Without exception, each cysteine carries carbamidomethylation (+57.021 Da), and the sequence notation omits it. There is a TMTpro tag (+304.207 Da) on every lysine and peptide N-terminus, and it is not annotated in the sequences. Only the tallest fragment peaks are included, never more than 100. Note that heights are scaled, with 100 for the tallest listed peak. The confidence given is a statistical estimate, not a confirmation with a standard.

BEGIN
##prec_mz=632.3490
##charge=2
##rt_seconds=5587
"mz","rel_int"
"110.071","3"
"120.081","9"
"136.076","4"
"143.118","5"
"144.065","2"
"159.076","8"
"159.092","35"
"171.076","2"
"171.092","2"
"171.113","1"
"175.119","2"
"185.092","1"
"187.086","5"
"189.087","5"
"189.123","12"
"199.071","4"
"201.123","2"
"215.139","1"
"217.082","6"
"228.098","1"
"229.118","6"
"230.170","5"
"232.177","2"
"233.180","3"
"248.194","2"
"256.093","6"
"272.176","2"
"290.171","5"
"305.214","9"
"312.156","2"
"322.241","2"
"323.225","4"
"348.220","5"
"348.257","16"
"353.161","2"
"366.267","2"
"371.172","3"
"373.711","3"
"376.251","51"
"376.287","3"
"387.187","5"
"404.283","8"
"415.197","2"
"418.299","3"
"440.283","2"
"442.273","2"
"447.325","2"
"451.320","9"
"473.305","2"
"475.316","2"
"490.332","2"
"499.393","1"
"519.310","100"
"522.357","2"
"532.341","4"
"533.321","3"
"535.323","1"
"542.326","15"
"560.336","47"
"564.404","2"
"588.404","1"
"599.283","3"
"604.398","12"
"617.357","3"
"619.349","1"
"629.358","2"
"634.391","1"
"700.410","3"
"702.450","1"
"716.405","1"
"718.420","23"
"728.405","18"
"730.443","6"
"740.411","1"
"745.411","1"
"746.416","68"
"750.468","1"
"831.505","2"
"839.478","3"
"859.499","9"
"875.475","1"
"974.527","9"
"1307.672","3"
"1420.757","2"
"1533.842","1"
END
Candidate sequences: {"APSWIDTGL": "99%"}
Modified residues: only the fixed ones
Elemental formula: C52[13C]7H91N11[15N]2O17
Monoisotopic mass: 1262.6831 Da
Precursor error: +0.2 ppm
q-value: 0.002
Precursor neutral mass: 1262.683 Da
Interpreted peaks: 189.123 = y2, 290.171 = y3, 376.251 = b1, 473.305 = b2, 560.336 = b3, 746.416 = b4, 859.499 = b5, 974.527 = b6, 171.113 = y2-H2O, 387.187 = y4-H2O, 542.326 = b3-H2O, 728.405 = b4-H2O, 348.257 = a1, 532.341 = a3, 718.420 = a4, 831.505 = a5, 159.076 = TG internal, 185.092 = PS internal, 189.087 = DT-CO internal, 199.071 = DT-H2O internal, 201.123 = ID-CO internal, 217.082 = DT internal, 229.118 = ID internal, 353.161 = PSW-H2O internal, 371.172 = PSW internal, 415.197 = WID internal, 599.283 = PSWID internal, 159.092 = Imm-W, 305.214 = intact tag

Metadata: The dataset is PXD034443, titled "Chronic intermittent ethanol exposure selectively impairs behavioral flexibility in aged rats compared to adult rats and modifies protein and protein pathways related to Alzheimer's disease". Sample from Rattus norvegicus. Sample conditions: material: hippocampus; time: aged (70 weeks old at start); tmt mix: ethanol gavage and water gavage rats; fraction: 2. Enzyme used for proteolysis: trypsin. For these measurements the instrument was Q Exactive HF.